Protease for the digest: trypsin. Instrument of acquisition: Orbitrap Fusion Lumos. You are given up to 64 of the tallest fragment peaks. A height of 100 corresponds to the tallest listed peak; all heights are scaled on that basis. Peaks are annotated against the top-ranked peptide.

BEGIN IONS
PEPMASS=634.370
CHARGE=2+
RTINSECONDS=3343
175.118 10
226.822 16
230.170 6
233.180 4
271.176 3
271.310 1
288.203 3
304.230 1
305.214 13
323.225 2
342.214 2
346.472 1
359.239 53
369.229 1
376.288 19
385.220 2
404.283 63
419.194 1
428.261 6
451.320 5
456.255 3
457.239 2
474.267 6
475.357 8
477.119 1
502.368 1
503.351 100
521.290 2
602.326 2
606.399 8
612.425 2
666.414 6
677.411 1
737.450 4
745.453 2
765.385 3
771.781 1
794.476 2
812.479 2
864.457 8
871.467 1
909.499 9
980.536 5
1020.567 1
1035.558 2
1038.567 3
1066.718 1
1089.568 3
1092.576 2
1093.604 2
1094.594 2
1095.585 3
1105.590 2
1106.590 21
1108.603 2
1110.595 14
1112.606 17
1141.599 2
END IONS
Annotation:
175.118 → y1 +R
288.203 → y2 +L
359.239 → y3 +A
474.267 → y4 +N[Deamidated]
602.326 → y6 +AG
765.385 → y7 +Y
864.457 → y8 +V
404.283 → b1 +[TMTpro]-V
503.351 → b2 +V
666.414 → b3 +Y
737.450 → b4 +A
794.476 → b5 +G
909.499 → b6 +N[Deamidated]
980.536 → b7 +A
271.176 → y2-NH3
342.214 → y3-NH3
456.255 → y4-H2O
457.239 → y4-NH3
376.288 → a1
475.357 → a2
305.214 → tag ion
Plausible peptides:
#1 [TMTpro]-VVYAGN[Deamidated]ALR [high]
Mods: a TMTpro tag on the N-terminus and deamidation on N6
Molecular formula: C51[13C]7H95N13[15N]2O16
Monoisotopic mass: 1266.7257 Da
Bond coverage: 8 of 8
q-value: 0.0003
Order not fixed by the main ion series: none